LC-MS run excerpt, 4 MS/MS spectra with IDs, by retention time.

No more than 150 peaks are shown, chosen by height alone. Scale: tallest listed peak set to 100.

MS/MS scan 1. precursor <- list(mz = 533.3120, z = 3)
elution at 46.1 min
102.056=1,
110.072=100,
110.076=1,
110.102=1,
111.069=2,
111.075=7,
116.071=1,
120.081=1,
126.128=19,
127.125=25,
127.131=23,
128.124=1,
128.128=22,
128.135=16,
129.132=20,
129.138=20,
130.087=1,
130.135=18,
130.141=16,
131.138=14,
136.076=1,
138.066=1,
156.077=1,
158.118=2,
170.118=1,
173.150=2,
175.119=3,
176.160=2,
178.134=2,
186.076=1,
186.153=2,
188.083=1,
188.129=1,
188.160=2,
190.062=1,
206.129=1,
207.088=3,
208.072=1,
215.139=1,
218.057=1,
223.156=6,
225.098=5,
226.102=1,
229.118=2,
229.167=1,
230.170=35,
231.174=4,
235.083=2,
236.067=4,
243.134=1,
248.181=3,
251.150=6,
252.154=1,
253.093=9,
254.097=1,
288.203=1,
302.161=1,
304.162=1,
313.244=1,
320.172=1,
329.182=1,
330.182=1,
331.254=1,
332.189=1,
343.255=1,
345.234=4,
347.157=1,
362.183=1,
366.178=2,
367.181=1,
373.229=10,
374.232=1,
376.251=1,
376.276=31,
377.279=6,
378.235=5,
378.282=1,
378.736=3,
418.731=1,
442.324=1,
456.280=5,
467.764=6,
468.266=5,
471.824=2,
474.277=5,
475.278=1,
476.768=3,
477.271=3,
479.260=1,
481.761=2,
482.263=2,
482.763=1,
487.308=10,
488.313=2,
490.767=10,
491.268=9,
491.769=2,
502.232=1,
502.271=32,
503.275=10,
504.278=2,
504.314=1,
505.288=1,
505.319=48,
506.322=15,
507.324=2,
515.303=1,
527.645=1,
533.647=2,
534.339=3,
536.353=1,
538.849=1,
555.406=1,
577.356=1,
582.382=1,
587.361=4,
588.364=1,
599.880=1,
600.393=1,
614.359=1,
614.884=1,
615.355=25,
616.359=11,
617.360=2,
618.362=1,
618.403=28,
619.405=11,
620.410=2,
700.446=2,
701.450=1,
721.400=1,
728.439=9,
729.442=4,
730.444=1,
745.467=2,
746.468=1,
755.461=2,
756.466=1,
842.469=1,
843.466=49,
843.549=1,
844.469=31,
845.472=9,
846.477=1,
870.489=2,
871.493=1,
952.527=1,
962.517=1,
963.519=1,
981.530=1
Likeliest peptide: [+229.1629]-E[+14.0157]ELLDHLEK[+229.1629], probability 0.90
Ion assignments: 102.06 (immonium E) | 110.07 (immonium H) | 126.13 (reporter) | 127.13 (reporter) | 127.13 (reporter) | 128.12 (reporter) | 128.13 (reporter) | 128.14 (reporter) | 129.13 (reporter) | 129.14 (reporter) | 130.14 (reporter) | 130.14 (reporter) | 131.14 (reporter) | 215.14 (internal-EL-28) | 223.16 (internal-HL-28) | 225.10 (internal-DH-28) | 226.10 (internal-DH-28 13C) | 229.12 (internal-LD) | 230.17 (tag ion) | 231.17 (tag ion 13C) | 243.13 (internal-EL) | 251.15 (internal-HL) | 252.15 (internal-HL 13C) | 253.09 (internal-DH) | 254.10 (internal-DH 13C) | 345.23 (a1) | 366.18 (internal-LDH) | 367.18 (internal-LDH 13C) | 373.23 (b1) | 374.23 (b1 13C) | 376.28 (y1) | 377.28 (y1 13C) | 378.24 (y4^2) | 378.28 (y1 13C2) | 378.74 (y4^2 13C) | 474.28 (a2) | 475.28 (a2 13C) | 479.26 (internal-LLDH) | 481.76 (b6-18^2) | 482.26 (b6-18^2 13C) | 482.76 (b6-18^2 13C2) | 487.31 (y2-18) | 488.31 (y2-18 13C) | 490.77 (b6^2) | 491.27 (b6^2 13C) | 491.77 (b6^2 13C2) | 502.27 (b2) | 503.28 (b2 13C) | 504.28 (b2 13C2) | 505.32 (y2) | 506.32 (y2 13C) | 507.32 (y2 13C2) | 587.36 (a3) | 588.36 (a3 13C) | 600.39 (y3-18) | 615.36 (b3) | 616.36 (b3 13C) | 617.36 (b3 13C2) | 618.36 (b3 13C3) | 618.40 (y3) | 619.41 (y3 13C) | 620.41 (y3 13C2) | 700.45 (a4) | 701.45 (a4 13C) | 728.44 (b4) | 729.44 (b4 13C) | 730.44 (b4 13C2) | 755.46 (y4) | 756.47 (y4 13C) | 843.47 (b5) | 844.47 (b5 13C) | 845.47 (b5 13C2) | 846.48 (b5 13C3) | 870.49 (y5) | 871.49 (y5 13C) | 962.52 (b6-18)

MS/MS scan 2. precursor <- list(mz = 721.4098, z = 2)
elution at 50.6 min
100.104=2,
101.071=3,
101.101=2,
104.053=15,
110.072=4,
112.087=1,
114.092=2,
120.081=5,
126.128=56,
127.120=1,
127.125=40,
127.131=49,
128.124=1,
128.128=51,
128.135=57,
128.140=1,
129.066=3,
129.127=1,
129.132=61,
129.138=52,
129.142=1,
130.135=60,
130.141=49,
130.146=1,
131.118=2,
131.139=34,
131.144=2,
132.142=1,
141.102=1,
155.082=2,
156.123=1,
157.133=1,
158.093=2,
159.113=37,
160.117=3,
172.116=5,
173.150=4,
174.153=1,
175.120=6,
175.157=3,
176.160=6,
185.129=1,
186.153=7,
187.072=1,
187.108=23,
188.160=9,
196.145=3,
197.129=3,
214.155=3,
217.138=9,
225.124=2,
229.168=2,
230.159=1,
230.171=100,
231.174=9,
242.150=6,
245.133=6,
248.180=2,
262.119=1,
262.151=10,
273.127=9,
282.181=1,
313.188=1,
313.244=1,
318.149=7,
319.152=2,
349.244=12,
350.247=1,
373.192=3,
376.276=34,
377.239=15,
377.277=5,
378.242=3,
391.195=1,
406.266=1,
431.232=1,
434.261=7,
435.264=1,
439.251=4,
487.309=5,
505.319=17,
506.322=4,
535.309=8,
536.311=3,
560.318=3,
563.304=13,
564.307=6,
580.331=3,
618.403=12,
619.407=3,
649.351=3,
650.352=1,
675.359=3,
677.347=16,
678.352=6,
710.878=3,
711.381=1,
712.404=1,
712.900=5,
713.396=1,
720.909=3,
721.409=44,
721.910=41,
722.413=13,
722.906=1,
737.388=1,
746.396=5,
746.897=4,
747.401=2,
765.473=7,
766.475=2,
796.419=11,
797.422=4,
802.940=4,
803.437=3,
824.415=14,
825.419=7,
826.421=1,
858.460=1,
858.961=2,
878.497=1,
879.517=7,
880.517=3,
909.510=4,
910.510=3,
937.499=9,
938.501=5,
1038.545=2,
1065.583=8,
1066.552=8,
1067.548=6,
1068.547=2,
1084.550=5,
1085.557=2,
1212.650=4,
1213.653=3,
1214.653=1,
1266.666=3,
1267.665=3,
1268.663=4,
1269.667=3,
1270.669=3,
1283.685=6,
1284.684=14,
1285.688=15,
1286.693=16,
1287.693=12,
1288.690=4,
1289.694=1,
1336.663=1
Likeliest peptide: [+229.1629]-FGQ[+0.9840]NFLEK[+229.1629], probability 0.99
Ion assignments: 120.08 (immonium F) | 126.13 (reporter) | 127.12 (reporter) | 127.13 (reporter) | 127.13 (reporter) | 128.12 (reporter) | 128.13 (reporter) | 128.14 (reporter) | 128.14 (reporter) | 129.13 (reporter) | 129.13 (reporter) | 129.14 (reporter) | 129.14 (reporter) | 130.14 (reporter) | 130.14 (reporter) | 130.15 (reporter) | 131.14 (reporter) | 131.14 (reporter) | 132.14 (reporter 13C) | 230.17 (tag ion) | 231.17 (tag ion 13C) | 349.24 (a1) | 350.25 (a1 13C) | 376.28 (y1) | 377.24 (b1) | 377.28 (y1 13C) | 378.24 (b1 13C) | 406.27 (a2) | 434.26 (b2) | 435.26 (b2 13C) | 487.31 (y2-18) | 505.32 (y2) | 506.32 (y2 13C) | 535.31 (a3) | 536.31 (a3 13C) | 563.30 (b3) | 564.31 (b3 13C) | 618.40 (y3) | 619.41 (y3 13C) | 649.35 (a4) | 650.35 (a4 13C) | 677.35 (b4) | 678.35 (b4 13C) | 712.40 (precursor-18^2) | 712.90 (precursor-17^2) | 713.40 (precursor-17^2 13C) | 721.41 (precursor^2) | 721.91 (precursor^2 13C) | 722.41 (precursor^2 13C2) | 765.47 (y4) | 766.48 (y4 13C) | 796.42 (a5) | 797.42 (a5 13C) | 824.42 (b5) | 825.42 (b5 13C) | 826.42 (b5 13C2) | 879.52 (y5) | 880.52 (y5 13C) | 909.51 (a6) | 910.51 (a6 13C) | 937.50 (b6) | 938.50 (b6 13C) | 1038.55 (a7) | 1065.58 (y7) | 1066.55 (b7) | 1067.55 (b7 13C) | 1068.55 (b7 13C2)

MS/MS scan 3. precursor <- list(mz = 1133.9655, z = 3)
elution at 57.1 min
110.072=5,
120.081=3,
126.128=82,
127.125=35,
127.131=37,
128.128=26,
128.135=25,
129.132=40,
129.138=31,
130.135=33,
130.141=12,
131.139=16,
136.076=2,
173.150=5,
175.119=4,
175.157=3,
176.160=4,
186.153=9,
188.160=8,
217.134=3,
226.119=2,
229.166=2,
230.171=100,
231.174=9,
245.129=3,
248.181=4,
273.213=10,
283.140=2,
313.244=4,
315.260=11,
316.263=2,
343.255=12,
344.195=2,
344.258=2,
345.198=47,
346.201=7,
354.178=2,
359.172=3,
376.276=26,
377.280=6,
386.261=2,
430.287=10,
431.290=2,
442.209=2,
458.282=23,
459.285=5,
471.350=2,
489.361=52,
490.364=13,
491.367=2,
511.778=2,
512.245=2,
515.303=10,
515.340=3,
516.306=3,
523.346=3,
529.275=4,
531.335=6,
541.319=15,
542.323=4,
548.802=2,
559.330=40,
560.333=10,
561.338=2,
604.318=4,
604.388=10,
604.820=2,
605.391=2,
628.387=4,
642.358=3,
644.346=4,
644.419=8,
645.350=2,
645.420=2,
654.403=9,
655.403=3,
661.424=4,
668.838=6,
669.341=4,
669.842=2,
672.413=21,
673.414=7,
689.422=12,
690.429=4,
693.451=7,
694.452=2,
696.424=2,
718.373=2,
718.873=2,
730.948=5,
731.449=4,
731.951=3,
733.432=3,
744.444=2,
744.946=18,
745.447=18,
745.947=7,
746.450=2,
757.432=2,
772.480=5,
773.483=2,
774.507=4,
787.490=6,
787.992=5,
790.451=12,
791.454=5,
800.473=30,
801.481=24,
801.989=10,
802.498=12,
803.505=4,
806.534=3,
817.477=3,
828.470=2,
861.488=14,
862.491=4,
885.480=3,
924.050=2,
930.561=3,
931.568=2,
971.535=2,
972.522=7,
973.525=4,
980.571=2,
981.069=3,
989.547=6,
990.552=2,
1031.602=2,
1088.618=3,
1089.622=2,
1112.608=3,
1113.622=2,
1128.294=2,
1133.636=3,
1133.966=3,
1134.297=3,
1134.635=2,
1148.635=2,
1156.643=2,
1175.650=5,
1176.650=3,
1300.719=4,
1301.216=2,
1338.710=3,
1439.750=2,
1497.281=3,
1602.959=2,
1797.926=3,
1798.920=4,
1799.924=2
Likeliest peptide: [+229.1629]-DLTIQPSFK[+229.1629]LPFNTYSVQAGEDLK[+229.1629] via the M+1 peak, probability 0.95
Ion assignments: 120.08 (immonium F) | 126.13 (reporter) | 127.13 (reporter) | 127.13 (reporter) | 128.13 (reporter) | 128.14 (reporter) | 129.13 (reporter) | 129.14 (reporter) | 130.14 (reporter) | 130.14 (reporter) | 131.14 (reporter) | 136.08 (immonium Y) | 217.13 (internal-PF-28) | 226.12 (internal-QP) | 230.17 (tag ion) | 231.17 (tag ion 13C) | 245.13 (internal-PF) | 345.20 (b1) | 346.20 (b1 13C) | 359.17 (internal-PFN) | 376.28 (y1) | 377.28 (y1 13C) | 430.29 (a2) | 431.29 (a2 13C) | 458.28 (b2) | 459.29 (b2 13C) | 471.35 (y2-18) | 489.36 (y2) | 490.36 (y2 13C) | 491.37 (y2 13C2) | 531.34 (a3) | 541.32 (b3-18) | 542.32 (b3-18 13C) | 559.33 (b3) | 560.33 (b3 13C) | 561.34 (b3 13C2) | 604.39 (y3) | 605.39 (y3 13C) | 644.42 (a4) | 645.42 (a4 13C) | 654.40 (b4-18) | 655.40 (b4-18 13C) | 672.41 (b4) | 673.41 (b4 13C) | 689.42 (internal-PSFK[+229.1629]) | 690.43 (internal-PSFK[+229.1629] 13C) | 733.43 (y4) | 744.95 (b9^2) | 745.45 (b9^2 13C) | 745.95 (b9^2 13C2) | 746.45 (b9^2 13C3) | 772.48 (a5) | 773.48 (a5 13C) | 790.45 (y5) | 791.45 (y5 13C) | 800.47 (b5) | 801.48 (b5 13C) | 802.50 (internal-PSFK[+229.1629]L) | 803.51 (internal-PSFK[+229.1629]L 13C) | 861.49 (y6) | 862.49 (y6 13C) | 971.54 (y7-18) | 972.52 (y7-17) | 973.53 (y7-17 13C) | 980.57 (b13^2) | 981.07 (b13^2 13C) | 989.55 (y7) | 990.55 (y7 13C) | 1088.62 (y8) | 1089.62 (y8 13C) | 1133.64 (precursor^3) | 1133.97 (precursor^3 13C) | 1134.30 (precursor^3 13C2) | 1134.64 (precursor^3 13C3) | 1175.65 (y9) | 1176.65 (y9 13C) | 1338.71 (y10) | 1439.75 (y11) | 1797.93 (y14) | 1798.92 (y14 13C) | 1799.92 (y14 13C2)

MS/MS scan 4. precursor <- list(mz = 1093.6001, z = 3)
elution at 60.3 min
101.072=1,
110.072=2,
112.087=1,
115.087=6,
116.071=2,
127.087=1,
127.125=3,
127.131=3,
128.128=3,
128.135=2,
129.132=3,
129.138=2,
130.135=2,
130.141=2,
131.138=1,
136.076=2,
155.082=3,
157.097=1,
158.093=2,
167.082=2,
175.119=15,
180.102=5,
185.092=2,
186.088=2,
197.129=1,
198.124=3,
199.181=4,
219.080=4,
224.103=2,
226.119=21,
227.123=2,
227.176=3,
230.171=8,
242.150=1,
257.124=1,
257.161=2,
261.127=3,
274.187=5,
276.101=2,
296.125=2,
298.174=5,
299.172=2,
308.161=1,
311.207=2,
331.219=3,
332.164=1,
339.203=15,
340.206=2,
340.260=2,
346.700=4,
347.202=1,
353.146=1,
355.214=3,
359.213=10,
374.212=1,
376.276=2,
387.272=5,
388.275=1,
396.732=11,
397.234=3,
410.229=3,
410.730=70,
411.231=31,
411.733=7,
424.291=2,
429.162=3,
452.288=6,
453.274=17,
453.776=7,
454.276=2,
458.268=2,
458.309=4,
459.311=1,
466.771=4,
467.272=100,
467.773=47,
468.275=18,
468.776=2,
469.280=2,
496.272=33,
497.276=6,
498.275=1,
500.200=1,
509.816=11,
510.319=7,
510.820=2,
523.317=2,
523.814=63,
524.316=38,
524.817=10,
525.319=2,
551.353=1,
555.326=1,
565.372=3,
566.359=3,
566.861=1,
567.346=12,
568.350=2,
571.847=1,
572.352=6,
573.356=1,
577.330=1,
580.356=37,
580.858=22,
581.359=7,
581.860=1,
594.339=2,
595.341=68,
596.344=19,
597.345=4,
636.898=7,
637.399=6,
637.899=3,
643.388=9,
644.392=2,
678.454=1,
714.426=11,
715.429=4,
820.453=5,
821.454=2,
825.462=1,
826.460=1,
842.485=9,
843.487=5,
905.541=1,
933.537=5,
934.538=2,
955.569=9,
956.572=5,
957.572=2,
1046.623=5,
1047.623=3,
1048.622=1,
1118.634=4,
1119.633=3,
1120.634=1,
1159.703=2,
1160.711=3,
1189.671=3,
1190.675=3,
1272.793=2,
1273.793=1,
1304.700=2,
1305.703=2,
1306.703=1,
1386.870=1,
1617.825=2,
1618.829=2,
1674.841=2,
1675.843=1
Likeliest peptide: [+229.1629]-EHVPQLLLLLM[+15.9949]AGPSEDAYLQAANALVR via the M+1 peak, probability 0.99
Ion assignments: 101.07 (immonium Q) | 110.07 (immonium H) | 112.09 (immonium R-17) | 127.09 (internal-GP-28) | 127.13 (reporter) | 127.13 (reporter) | 128.13 (reporter) | 128.14 (reporter) | 129.13 (reporter) | 129.14 (reporter) | 130.14 (reporter) | 130.14 (reporter) | 131.14 (reporter) | 136.08 (immonium Y) | 155.08 (internal-GP) | 157.10 (internal-PS-28) | 158.09 (y1-17) | 167.08 (internal-PS-18) | 175.12 (y1) | 185.09 (internal-PS) | 186.09 (internal-AN) | 197.13 (internal-VP) | 198.12 (internal-PQ-28) | 199.18 (internal-LL-28) | 219.08 (internal-M[+15.9949]A) | 226.12 (internal-PQ) | 227.12 (internal-PQ 13C) | 227.18 (internal-LL) | 230.17 (tag ion) | 242.15 (internal-QL) | 257.12 (internal-AAN) | 257.16 (y2-17) | 261.13 (internal-LM[+15.9949]) | 274.19 (y2) | 276.10 (internal-M[+15.9949]AG) | 298.17 (b3^2) | 299.17 (internal-NAL) | 331.22 (a1) | 332.16 (internal-LM[+15.9949]A) | 339.20 (internal-PQL) | 340.21 (internal-PQL 13C) | 340.26 (internal-LLL) | 346.70 (b4^2) | 347.20 (b4^2 13C) | 359.21 (b1) | 374.21 (internal-LLM[+15.9949]) | 387.27 (y3) | 388.28 (y3 13C) | 410.73 (b5^2) | 411.23 (b5^2 13C) | 411.73 (b5^2 13C2) | 429.16 (internal-PSED) | 452.29 (internal-PQLL) | 458.27 (b6-18^2) | 458.31 (y4) | 459.31 (y4 13C) | 467.27 (b6^2) | 467.77 (b6^2 13C) | 468.28 (b6^2 13C2) | 468.78 (b6^2 13C3) | 496.27 (b2) | 497.28 (b2 13C) | 498.28 (b2 13C2) | 500.20 (internal-PSEDA) | 523.81 (b7^2) | 524.32 (b7^2 13C) | 524.82 (b7^2 13C2) | 525.32 (b7^2 13C3) | 555.33 (y5-17) | 565.37 (internal-PQLLL) | 567.35 (a3) | 568.35 (a3 13C) | 571.85 (b8-17^2) | 572.35 (y5) | 573.36 (y5 13C) | 577.33 (b3-18) | 580.36 (b8^2) | 580.86 (b8^2 13C) | 581.36 (b8^2 13C2) | 581.86 (b8^2 13C3) | 595.34 (b3) | 596.34 (b3 13C) | 597.35 (b3 13C2) | 636.90 (b9^2) | 637.40 (b9^2 13C) | 637.90 (b9^2 13C2) | 643.39 (y6) | 644.39 (y6 13C) | 678.45 (internal-PQLLLL) | 714.43 (y7) | 715.43 (y7 13C) | 820.45 (b5) | 821.45 (b5 13C) | 825.46 (y8-17) | 826.46 (y8-17 13C) | 842.49 (y8) | 843.49 (y8 13C) | 905.54 (a6) | 933.54 (b6) | 934.54 (b6 13C) | 955.57 (y9) | 956.57 (y9 13C) | 957.57 (y9 13C2) | 1046.62 (b7) | 1047.62 (b7 13C) | 1048.62 (b7 13C2) | 1118.63 (y10) | 1119.63 (y10 13C) | 1120.63 (y10 13C2) | 1159.70 (b8) | 1160.71 (b8 13C) | 1189.67 (y11) | 1190.68 (y11 13C) | 1272.79 (b9) | 1273.79 (b9 13C) | 1304.70 (y12) | 1305.70 (y12 13C) | 1306.70 (y12 13C2) | 1617.83 (y15) | 1618.83 (y15 13C) | 1674.84 (y16) | 1675.84 (y16 13C)

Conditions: Species: Mus musculus. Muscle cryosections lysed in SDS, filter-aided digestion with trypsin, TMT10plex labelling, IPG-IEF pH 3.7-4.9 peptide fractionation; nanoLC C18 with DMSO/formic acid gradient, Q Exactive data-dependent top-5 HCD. The sample: strain: C57BL/6 background; material: tibialis anterior muscle; health: mixed: healthy and Duchenne muscular dystrophy models; time: 16 weeks of age; multiplexed genotypes: wild type, mdx, mdx52 (3 mice each); fraction: IEF fraction 55. Digestion enzyme: trypsin. The instrument in this experiment was Q Exactive; ions were fragmented by HCD.